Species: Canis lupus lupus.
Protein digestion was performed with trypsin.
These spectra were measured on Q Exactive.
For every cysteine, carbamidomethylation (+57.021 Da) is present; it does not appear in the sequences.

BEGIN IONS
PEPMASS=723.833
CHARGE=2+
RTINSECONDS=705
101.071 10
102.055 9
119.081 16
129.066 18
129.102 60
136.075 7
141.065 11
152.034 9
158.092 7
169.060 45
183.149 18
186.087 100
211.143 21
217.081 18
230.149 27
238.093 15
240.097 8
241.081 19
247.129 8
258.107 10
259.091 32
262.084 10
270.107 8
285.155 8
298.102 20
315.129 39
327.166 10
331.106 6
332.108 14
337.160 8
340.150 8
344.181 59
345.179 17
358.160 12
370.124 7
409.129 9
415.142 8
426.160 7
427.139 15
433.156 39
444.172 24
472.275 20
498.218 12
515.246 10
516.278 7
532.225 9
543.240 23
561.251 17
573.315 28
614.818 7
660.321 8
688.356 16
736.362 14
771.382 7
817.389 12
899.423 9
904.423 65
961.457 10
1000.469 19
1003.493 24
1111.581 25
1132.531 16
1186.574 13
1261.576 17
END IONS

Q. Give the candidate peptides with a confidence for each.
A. GQEEVSEDTKPLD
How sure: confident, 99%

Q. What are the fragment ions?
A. 101.071 (imm(Q)); 102.055 (imm(E)); 158.092 (a(2)+); 169.060 (b(2)-NH3+); 183.149 (internal PL-CO); 186.087 (b(2)+); 211.143 (internal PL); 217.081 (internal SE); 230.149 (internal TK); 240.097 (internal QE-H2O); 241.081 (internal EE-H2O); 247.129 (y(2)+); 258.107 (internal QE); 259.091 (internal EE); 298.102 (b(3)-NH3+); 315.129 (b(3)+); 332.108 (internal SED); 340.150 (internal EEV-H2O); 344.181 (y(3)+); 358.160 (internal EEV); 426.160 (b(4)-H2O+); 433.156 (internal SEDT); 444.172 (b(4)+); 472.275 (y(4)+); 515.246 (a(5)+); 543.240 (b(5)+); 688.356 (y(6)+); 817.389 (y(7)+); 904.423 (y(8)+); 1003.493 (y(9)+); 1132.531 (y(10)+); 1261.576 (y(11)+)

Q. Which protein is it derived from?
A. ATP-binding cassette sub-family B member 6 (ABCB6, A0A8C0TSD5), residues 960 to 972.

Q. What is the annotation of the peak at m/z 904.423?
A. The signal at m/z 904.423 is annotated y(8)+: the last 8 residues (SEDTKPLD), charge 1+.

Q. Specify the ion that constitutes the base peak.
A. What appears at m/z 186.087 is b(2)+, namely the first 2 residues (GQ), charge 1+.

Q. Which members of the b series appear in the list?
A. b2, b3, b4 and b5.